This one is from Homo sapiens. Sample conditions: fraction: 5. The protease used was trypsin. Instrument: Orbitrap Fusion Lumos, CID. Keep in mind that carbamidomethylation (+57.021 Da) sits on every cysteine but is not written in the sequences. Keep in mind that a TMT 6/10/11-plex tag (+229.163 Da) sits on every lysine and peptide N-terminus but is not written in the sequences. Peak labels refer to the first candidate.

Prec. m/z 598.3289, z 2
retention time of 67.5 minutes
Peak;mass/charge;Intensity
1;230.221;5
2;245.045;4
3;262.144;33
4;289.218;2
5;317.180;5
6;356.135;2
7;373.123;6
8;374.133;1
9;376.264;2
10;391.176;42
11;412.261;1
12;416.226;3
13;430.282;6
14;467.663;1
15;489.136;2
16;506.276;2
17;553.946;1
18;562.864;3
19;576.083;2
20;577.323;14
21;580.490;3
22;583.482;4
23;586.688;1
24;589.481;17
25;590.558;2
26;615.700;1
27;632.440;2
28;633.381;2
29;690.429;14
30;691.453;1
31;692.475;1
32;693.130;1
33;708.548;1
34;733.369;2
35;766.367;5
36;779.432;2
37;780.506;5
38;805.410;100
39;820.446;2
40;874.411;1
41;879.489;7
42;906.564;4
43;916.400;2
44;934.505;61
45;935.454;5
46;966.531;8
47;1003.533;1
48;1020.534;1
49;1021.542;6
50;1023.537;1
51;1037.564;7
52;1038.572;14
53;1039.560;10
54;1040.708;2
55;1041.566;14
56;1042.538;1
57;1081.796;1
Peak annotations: 262.14 y2; 391.18 y3; 766.37 y6; 430.28 b2; 690.43 b4; 934.51 b6; 1021.54 b7; 412.26 b2-H2O; 1003.53 b7-H2O
Call: SLFLDESR (very high)
Modifications: only the fixed ones
Elemental formula: C50[13C]4H87N12[15N]O17
Monoisotopic mass: 1194.6447 Da
Share of listed intensity explained: 38%
Backbone bonds with an ion: 5 of 7
Cleavage: one end was not made by the enzyme